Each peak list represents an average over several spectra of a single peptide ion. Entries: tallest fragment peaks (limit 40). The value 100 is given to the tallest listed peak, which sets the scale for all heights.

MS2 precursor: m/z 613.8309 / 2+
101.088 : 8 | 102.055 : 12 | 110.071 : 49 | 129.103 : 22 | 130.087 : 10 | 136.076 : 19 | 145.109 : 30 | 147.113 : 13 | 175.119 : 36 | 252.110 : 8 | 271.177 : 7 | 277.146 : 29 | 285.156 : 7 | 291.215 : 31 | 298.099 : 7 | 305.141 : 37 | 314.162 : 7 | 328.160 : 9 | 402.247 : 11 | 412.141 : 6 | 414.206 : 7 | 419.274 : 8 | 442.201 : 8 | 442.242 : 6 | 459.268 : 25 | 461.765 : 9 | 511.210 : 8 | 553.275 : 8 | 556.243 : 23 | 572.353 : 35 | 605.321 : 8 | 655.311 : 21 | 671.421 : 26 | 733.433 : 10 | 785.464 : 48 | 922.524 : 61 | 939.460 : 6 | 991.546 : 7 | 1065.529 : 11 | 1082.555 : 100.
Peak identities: 175.119 [y1 +R]; 402.247 [y3 +NI]; 459.268 [y4 +G]; 572.353 [y5 +I]; 671.421 [y6 +V]; 785.464 [y7 +N]; 922.524 [y8 +H]; 461.765 [y8(2+)]; 305.141 [b1 +[iTRAQ4plex]-C[Carbamidomethyl]]; 442.201 [b2 +H]; 556.243 [b3 +N]; 655.311 [b4 +V]; 328.160 [b4(2+)]; 939.460 [b7 +IGN]; 271.177 [y2-NH3]; 442.242 [y4-NH3]; 277.146 [a1]; 414.206 [a2]; 605.321 [precursor-NH3(2+)]; 252.110 [internal-HN]; 285.156 [internal-IGN]; 110.071 [immonium H]; 145.109 [whole tag]
First choice: [iTRAQ4plex]-C[Carbamidomethyl]HNVIGNIR [99%]
Molecular formula: C48[13C]3H87N18[15N]O14S | From protein: High molecular weight rhoptry protein 2 (RhopH2, C0H571) | Location: 71-79 | Residues the ladder does not order: none

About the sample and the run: Sampled organism(s): Plasmodium falciparum. Fragmented using HCD.